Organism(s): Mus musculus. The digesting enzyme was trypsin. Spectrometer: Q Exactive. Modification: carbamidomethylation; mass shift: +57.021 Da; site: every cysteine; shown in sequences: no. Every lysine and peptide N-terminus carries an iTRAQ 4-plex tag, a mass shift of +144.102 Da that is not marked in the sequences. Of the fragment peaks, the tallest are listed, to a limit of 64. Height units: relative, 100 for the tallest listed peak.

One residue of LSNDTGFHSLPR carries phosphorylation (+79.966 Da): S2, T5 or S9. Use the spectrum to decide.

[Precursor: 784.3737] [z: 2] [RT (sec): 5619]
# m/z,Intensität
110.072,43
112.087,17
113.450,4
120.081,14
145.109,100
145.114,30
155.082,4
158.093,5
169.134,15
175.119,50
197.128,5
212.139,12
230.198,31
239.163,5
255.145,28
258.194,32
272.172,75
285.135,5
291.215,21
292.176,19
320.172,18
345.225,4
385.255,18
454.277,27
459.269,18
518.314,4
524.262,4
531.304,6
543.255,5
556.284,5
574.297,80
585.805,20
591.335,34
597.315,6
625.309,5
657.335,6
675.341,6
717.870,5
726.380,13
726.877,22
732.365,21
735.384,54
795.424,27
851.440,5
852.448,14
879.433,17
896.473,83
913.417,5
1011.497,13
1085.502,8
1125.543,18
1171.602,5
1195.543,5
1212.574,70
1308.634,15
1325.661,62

b5 at 675.341, b6 at 732.365 and b7 at 879.433 can be matched with the modification on S9, but not with it on T5. Ion evidence (b3 at 459.269, b4 at 574.297 and b6 at 732.365) fits S9, not S2. The modified site is S9, giving LSNDTGFHS[Phospho]LPR.

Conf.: high, 99%
Fragment annotation:
m/z 175.12: y1
m/z 272.17: y2
m/z 385.26: y3
m/z 258.19: b1
m/z 345.23: b2
m/z 459.27: b3
m/z 574.30: b4
m/z 675.34: b5
m/z 732.37: b6
m/z 879.43: b7
m/z 158.09: y1-NH3
m/z 255.15: y2-NH3
m/z 454.28: y4-H3PO4
m/z 591.34: y5-H3PO4
m/z 795.42: y7-H3PO4
m/z 896.47: y8-H3PO4
m/z 1011.50: y9-H3PO4
m/z 1125.54: y10-H3PO4
m/z 1212.57: y11-H3PO4
m/z 556.28: b4-H2O
m/z 657.34: b5-H2O
m/z 543.26: b9-H3PO4 2+
m/z 230.20: a1
m/z 851.44: a7
m/z 735.38: precursor-H3PO4 2+
m/z 285.14: int. FH
m/z 110.07: imm H
m/z 112.09: imm R-NH3
m/z 120.08: imm F
m/z 145.11: cleaved tag